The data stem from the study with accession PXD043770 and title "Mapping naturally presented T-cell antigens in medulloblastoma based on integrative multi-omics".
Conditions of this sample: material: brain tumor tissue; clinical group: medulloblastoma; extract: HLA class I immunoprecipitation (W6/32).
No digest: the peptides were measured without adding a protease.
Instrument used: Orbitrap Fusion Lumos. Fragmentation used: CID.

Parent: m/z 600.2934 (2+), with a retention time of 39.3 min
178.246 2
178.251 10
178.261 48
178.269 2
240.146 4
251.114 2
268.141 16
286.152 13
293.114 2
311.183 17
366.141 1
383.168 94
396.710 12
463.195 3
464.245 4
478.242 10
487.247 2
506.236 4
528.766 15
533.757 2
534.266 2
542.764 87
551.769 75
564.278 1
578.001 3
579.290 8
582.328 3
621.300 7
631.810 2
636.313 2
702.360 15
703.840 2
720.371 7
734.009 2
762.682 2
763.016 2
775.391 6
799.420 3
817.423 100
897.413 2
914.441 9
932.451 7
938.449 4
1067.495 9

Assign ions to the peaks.
564.278 -> y4, 621.300 -> y5, 720.371 -> y6, 817.423 -> y7, 932.451 -> y8, 268.141 -> b2, 383.168 -> b3, 579.290 -> b5, 636.313 -> b6, 396.710 -> b7(2+), 478.242 -> b8(2+), 542.764 -> b9(2+), 702.360 -> y6-H2O, 799.420 -> y7-H2O, 914.441 -> y8-H2O, 251.114 -> b2-NH3, 366.141 -> b3-NH3, 463.195 -> b4-NH3, 775.391 -> b7-NH3, 938.449 -> b8-NH3, 1067.495 -> b9-NH3, 533.757 -> b9-H2O(2+), 240.146 -> a2, 293.114 -> internal YE, 506.236 -> internal GRYE

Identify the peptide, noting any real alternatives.
[Gln->pyro-Glu]-QRDPVGRYEP
Match confidence: 99%
Competing matches: -

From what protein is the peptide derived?
Latent-transforming growth factor beta-binding protein 2 (LTBP2, Q14767), residues 36 to 45.